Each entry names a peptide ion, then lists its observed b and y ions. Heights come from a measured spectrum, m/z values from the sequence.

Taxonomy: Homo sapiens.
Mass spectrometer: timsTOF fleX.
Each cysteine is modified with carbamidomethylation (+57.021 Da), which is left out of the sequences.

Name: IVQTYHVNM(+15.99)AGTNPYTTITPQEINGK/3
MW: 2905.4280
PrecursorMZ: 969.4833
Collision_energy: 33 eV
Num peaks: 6
731.383 83 y13(2+)
785.415 48 y7
999.547 51 y9
1010.993 100 b18(2+)
1061.517 97 b19(2+)
1445.684 35 b13

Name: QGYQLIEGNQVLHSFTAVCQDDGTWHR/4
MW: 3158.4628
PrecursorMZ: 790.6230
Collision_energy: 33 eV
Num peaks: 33
312.178 42 y2
349.151 50 b3
386.180 88 y6(2+)
477.209 74 b4
498.257 43 y3
507.723 68 y8(2+)
587.738 74 y9(2+)
590.293 83 b5
599.305 51 y4
637.273 65 y10(2+)
656.326 57 y5
672.791 100 y11(2+)
703.377 71 b6
723.315 84 y12(2+)
771.353 33 y6
784.397 68 b14(2+)
832.420 84 b7
840.365 71 y14(2+)
886.380 23 y7
889.441 63 b8
908.455 51 b16(2+)
908.895 34 y15(2+)
943.973 66 b17(2+)
965.437 82 y16(2+)
993.508 65 b18(2+)
1003.484 14 b9
1014.439 62 y8
1131.543 75 b10
1137.552 60 b20(2+)
1164.532 99 y20(2+)
1174.469 55 y9
1229.054 46 y21(2+)
1252.579 48 b22(2+)

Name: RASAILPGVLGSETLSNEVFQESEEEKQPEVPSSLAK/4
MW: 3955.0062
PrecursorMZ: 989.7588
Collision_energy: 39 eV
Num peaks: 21
383.732 100 b8(2+)
433.266 55 b9(2+)
528.290 61 y10(2+)
602.351 31 y6
612.383 100 b6
676.880 78 b14(2+)
733.422 40 b15(2+)
766.457 9 b8
776.938 73 b16(2+)
833.960 66 b17(2+)
865.525 18 b9
893.939 54 y16(2+)
898.481 46 b18(2+)
948.015 21 b19(2+)
978.609 18 b10
1081.037 73 y19(2+)
1145.558 61 y20(2+)
1202.579 33 y21(2+)
1246.095 54 y22(2+)
1461.199 70 y26(2+)
1489.709 30 y27(2+)

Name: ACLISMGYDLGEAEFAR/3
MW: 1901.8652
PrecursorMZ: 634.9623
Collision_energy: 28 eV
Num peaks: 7
458.243 100 b4
522.267 15 y4
593.304 34 y5
722.347 35 y6
779.368 34 y7
779.864 95 y14(2+)
1011.427 31 b9

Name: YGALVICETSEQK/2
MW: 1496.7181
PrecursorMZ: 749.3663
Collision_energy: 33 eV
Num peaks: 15
292.129 100 b3
405.213 54 b4
491.246 31 y4
504.282 58 b5
592.294 26 y5
617.366 51 b6
721.336 38 y6
777.396 82 b7
881.367 51 y7
994.451 51 y8
1007.487 83 b9
1093.519 37 y9
1094.519 60 b10
1206.604 13 y10
1277.641 22 y11

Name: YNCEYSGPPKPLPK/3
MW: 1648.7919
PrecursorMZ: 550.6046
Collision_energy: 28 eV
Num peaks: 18
278.114 48 b2
417.266 85 y8(2+)
454.302 72 y4
542.313 97 y10(2+)
567.187 89 b4
582.397 34 y5
606.835 62 y11(2+)
679.450 78 y6
686.850 55 y12(2+)
703.824 100 b12(2+)
730.250 11 b5
743.872 87 y13(2+)
776.503 40 y7
833.524 23 y8
874.304 11 b7
920.556 62 y9
1083.620 88 y10
1212.662 82 y11

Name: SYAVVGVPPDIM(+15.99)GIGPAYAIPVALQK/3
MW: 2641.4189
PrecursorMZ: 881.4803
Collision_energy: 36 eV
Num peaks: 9
577.298 32 b6
655.414 77 y6
676.366 70 b7
768.498 82 y7
839.535 100 y8
984.037 83 y19(2+)
1002.598 40 y9
1302.640 85 b13
1472.745 40 b15

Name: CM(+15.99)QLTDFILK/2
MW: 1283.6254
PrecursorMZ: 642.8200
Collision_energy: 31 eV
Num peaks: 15
260.197 53 y2
308.073 70 b2
373.281 37 y3
436.132 54 b3
520.349 51 y4
549.216 88 b4
635.376 33 y5
650.264 35 b5
736.424 100 y6
765.291 63 b6
849.508 81 y7
912.359 35 b7
977.567 48 y8
1025.443 43 b8
1138.527 38 b9

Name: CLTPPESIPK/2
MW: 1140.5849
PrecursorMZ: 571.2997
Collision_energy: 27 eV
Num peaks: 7
375.170 70 b3
670.377 68 y6
767.430 100 y7
785.350 37 b7
868.477 53 y8
898.434 11 b8
981.562 10 y9

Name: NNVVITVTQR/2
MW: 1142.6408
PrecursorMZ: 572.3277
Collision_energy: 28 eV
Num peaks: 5
604.341 74 y5
641.362 92 b6
717.425 71 y6
816.494 82 y7
915.562 100 y8

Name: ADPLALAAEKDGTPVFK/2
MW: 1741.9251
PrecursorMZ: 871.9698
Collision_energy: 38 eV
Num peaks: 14
393.250 49 y3
468.245 65 b5
490.302 75 y4
581.329 12 b6
591.350 75 y5
648.372 97 y6
652.366 24 b7
723.404 31 b8
891.493 29 y8
1020.536 100 y9
1091.573 60 y10
1162.610 45 y11
1275.694 12 y12
1346.731 32 y13

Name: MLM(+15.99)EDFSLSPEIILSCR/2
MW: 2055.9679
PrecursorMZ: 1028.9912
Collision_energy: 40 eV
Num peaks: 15
392.167 100 b3
422.182 98 y3
521.210 15 b4
535.266 92 y4
636.237 38 b5
648.350 77 y5
783.305 38 b6
870.337 32 b7
983.421 70 b8
987.529 67 y8
1070.453 72 b9
1074.561 47 y9
1187.645 77 y10
1409.633 17 b12
1522.717 63 b13

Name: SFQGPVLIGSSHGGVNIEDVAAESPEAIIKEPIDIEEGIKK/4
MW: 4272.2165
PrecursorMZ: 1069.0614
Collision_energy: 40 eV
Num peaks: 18
420.188 18 b4
616.309 24 b6
703.398 17 y6
729.393 44 b7
816.483 12 y7
842.477 8 b8
931.509 49 y8
986.531 32 b10
997.503 35 b20(2+)
1033.021 46 b21(2+)
1068.540 61 b22(2+)
1069.583 100 y19(2+)
1105.102 44 y20(2+)
1140.620 17 y21(2+)
1176.577 18 b24(2+)
1190.155 37 y22(2+)
1225.103 8 b25(2+)
1247.668 33 y23(2+)

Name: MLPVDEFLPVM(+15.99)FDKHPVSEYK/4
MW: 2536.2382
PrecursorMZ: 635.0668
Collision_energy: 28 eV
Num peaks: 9
310.176 75 y2
430.219 51 y7(2+)
551.780 35 y9(2+)
698.832 39 y11(2+)
722.372 35 y6
796.893 71 y13(2+)
832.391 100 b7
859.431 46 y7
1049.004 90 y17(2+)